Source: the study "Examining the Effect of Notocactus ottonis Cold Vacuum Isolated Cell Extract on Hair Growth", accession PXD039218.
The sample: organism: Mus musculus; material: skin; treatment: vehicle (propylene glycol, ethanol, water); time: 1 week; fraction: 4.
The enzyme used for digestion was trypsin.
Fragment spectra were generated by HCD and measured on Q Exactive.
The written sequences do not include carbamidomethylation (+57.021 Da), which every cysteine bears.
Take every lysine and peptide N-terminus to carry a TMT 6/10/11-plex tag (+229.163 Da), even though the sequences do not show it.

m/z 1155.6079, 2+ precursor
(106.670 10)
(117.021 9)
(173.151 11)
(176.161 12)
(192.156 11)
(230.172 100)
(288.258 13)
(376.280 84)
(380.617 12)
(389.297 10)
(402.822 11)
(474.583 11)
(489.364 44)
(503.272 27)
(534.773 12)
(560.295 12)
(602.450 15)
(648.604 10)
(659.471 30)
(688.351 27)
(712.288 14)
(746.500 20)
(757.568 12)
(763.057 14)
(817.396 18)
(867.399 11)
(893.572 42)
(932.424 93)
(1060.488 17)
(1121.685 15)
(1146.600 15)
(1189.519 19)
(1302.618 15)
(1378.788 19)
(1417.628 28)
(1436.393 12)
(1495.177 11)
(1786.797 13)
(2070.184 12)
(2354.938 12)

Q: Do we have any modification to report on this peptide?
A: No, none to report.

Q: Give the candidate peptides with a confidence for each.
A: SGEGQEDAGELDFSGLLK (confident, 99%)

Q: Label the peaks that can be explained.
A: 230.172 = cleaved tag, 376.280 = y1, 489.364 = y2, 503.272 = b3, 560.295 = b4, 602.450 = y3, 659.471 = y4, 688.351 = b5, 746.500 = y5, 817.396 = b6, 893.572 = y6, 932.424 = b7, 1060.488 = b9, 1121.685 = y8, 1146.600 = precursor-H2O++, 1189.519 = b10, 1302.618 = b11, 1378.788 = y11, 1417.628 = b12

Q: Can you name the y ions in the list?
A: y1, y2, y3, y4, y5, y6, y8 and y11.

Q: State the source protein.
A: Myosin-binding protein C, slow-type (Mybpc1, A0A571BEN1, Mus musculus), residues 165 to 182.

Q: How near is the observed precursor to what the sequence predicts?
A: The error is +9.5 ppm, given a calculated m/z of 1155.5969.